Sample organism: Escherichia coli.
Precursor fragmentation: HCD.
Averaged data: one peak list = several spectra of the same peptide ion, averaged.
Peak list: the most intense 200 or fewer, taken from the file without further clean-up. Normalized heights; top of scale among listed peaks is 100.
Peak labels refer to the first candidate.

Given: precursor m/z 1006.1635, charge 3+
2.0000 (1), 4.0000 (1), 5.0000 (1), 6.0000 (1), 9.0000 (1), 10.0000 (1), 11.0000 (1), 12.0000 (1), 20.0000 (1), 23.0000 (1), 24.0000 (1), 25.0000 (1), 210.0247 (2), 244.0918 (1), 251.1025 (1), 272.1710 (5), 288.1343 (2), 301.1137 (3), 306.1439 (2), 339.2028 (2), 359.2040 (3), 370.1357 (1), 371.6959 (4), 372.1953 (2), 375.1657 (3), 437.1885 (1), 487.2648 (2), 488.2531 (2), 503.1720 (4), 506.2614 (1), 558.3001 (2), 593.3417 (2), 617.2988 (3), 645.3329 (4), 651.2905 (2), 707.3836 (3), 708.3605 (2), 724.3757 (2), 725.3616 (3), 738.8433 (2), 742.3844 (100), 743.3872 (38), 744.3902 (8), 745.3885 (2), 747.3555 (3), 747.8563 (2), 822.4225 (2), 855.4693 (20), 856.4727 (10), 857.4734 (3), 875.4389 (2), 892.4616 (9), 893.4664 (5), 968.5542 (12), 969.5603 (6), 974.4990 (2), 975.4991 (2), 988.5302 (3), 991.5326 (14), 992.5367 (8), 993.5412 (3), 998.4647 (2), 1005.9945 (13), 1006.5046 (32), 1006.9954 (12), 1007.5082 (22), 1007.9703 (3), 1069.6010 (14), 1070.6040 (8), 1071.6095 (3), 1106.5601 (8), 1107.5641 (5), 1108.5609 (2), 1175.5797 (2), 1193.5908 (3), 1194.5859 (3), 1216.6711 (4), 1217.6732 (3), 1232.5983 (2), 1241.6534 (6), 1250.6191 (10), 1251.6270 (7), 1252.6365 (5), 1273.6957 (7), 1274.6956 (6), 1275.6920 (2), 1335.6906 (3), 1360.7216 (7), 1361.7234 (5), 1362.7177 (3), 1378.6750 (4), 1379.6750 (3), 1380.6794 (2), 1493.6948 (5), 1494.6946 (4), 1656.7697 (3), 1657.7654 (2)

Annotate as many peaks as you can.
[(272.1710, "y2 +PR"), (359.2040, "y3 +S"), (487.2648, "y4 +Q"), (558.3001, "y5 +A"), (645.3329, "y6 +S"), (742.3844, "y7 +P"), (371.6959, "y7^2"), (855.4693, "y8 +I"), (968.5542, "y9 +L"), (1069.6010, "y10 +T"), (1216.6711, "y11 +F"), (1273.6957, "y12 +G"), (1360.7216, "y13 +S"), (593.3417, "b6"), (707.3836, "b7 +N"), (892.4616, "b9 +NA"), (991.5326, "b10 +V"), (1106.5601, "b11 +D"), (1193.5908, "b12 +S"), (1250.6191, "b13 +G"), (1378.6750, "b14 +Q"), (1493.6948, "b15 +D"), (747.3555, "b15^2"), (1656.7697, "b16 +Y"), (724.3757, "y7-H2O"), (725.3616, "y7-NH3"), (339.2028, "b4-H2O"), (875.4389, "b9-NH3"), (974.4990, "b10-NH3"), (1175.5797, "b12-H2O"), (1232.5983, "b13-H2O"), (617.2988, "b13-NH3^2"), (738.8433, "b15-NH3^2"), (244.0918, "int QD"), (251.1025, "int YS"), (288.1343, "int GFT-H2O"), (301.1137, "int GQD"), (306.1439, "int GFT"), (437.1885, "int HNNA"), (372.1953, "y7^2+i"), (743.3872, "y7+i"), (744.3902, "y7+2i"), (745.3885, "y7+3i"), (747.8563, "b15^2+i"), (856.4727, "y8+i"), (857.4734, "y8+2i"), (893.4664, "b9+i"), (969.5603, "y9+i"), (975.4991, "b10-NH3+i"), (992.5367, "b10+i"), (993.5412, "b10+2i"), (1070.6040, "y10+i"), (1071.6095, "y10+2i"), (1107.5641, "b11+i"), (1108.5609, "b11+2i"), (1194.5859, "b12+i"), (1217.6732, "y11+i"), (1251.6270, "b13+i"), (1252.6365, "b13+2i"), (1274.6956, "y12+i"), (1275.6920, "y12+2i"), (1361.7234, "y13+i"), (1362.7177, "y13+2i"), (1379.6750, "b14+i"), (1380.6794, "b14+2i"), (1494.6946, "b15+i"), (1657.7654, "b16+i")]

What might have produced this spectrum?
ALTAVHNNAVDSGQDYSGFTLIPSAQSPR
Certainty: 99%

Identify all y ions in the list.
y2, y3, y4, y5, y6, y7, y8, y9, y10, y11, y12 and y13.

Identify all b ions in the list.
b6, b7, b9, b10, b11, b12, b13, b14, b15 and b16.

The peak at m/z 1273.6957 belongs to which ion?
The ion y12 gives the peak at m/z 1273.6957; it corresponds to the last 12 residues (GFTLIPSAQSPR), charge 1+.